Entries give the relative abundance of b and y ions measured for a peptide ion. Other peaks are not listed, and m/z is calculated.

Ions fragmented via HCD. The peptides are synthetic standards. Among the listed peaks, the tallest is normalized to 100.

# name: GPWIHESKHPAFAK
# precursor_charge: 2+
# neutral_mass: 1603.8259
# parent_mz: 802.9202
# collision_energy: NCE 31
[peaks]
147.113|8.0 y1
155.081|27.0 b2
218.150|11.0 y2
341.161|100.0 b3
365.218|30.0 y3
436.255|9.0 y4
454.245|16.0 b4
533.308|91.0 y5
536.770|2.0 b9^2
576.301|31.0 y10^2
585.296|2.0 b10^2
591.304|27.0 b5
620.815|11.0 b11^2
632.844|20.0 y11^2
670.367|26.0 y6
694.349|27.0 b12^2
720.346|23.0 b6
725.883|8.0 y12^2
729.867|32.0 b13^2
774.410|8.0 y13^2
798.462|10.0 y7
807.378|9.0 b7
885.494|30.0 y8
935.473|17.0 b8
1014.537|35.0 y9
1072.532|8.0 b9
1151.596|71.0 y10
1240.622|7.0 b11
1264.680|13.0 y11
1387.691|3.0 b12
1450.759|5.0 y12
1458.728|1.0 b13

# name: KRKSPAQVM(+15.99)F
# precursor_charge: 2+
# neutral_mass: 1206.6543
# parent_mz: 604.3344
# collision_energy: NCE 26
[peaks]
166.086|3.0 y1
285.203|2.0 b2
313.122|34.0 y2
398.743|4.0 b7^2
412.190|14.0 y3
413.298|5.0 b3
448.277|34.0 b8^2
500.330|8.0 b4
521.795|100.0 b9^2
540.287|3.0 y9^2
668.420|8.0 b6
708.339|9.0 y6
795.371|3.0 y7
796.479|25.0 b7
895.547|38.0 b8
923.466|3.0 y8
1079.567|2.0 y9

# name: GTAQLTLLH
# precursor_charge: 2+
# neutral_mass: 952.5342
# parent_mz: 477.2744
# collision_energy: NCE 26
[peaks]
156.077|37.0 y1
159.076|24.0 b2
230.114|3.0 b3
242.150|3.0 y4^2
269.161|20.0 y2
358.172|13.0 b4
362.721|13.0 y6^2
382.245|19.0 y3
398.240|22.0 y7^2
448.764|4.0 y8^2
471.256|8.0 b5
483.293|76.0 y4
572.304|2.0 b6
596.377|100.0 y5
724.435|35.0 y6
795.472|44.0 y7

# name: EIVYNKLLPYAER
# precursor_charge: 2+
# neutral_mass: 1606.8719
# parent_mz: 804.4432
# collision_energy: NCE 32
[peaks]
175.119|10.0 y1
243.134|28.0 b2
304.162|3.0 y2
342.202|15.0 b3
375.199|5.0 y3
505.266|11.0 b4
538.262|3.0 y4
552.314|5.0 y9^2
633.846|10.0 y10^2
635.315|100.0 y5
683.380|2.0 y11^2
747.404|4.0 b6
748.399|54.0 y6
860.488|3.0 b7
861.483|78.0 y7
973.572|3.0 b8
1103.621|38.0 y9
1266.684|39.0 y10
1365.753|14.0 y11

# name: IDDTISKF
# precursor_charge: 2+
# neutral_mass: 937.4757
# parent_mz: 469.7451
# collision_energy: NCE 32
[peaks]
166.086|23.0 y1
229.118|50.0 b2
294.181|63.0 y2
344.145|13.0 b3
381.213|85.0 y3
445.193|28.0 b4
494.297|20.0 y4
595.345|26.0 y5
710.372|49.0 y6
825.399|100.0 y7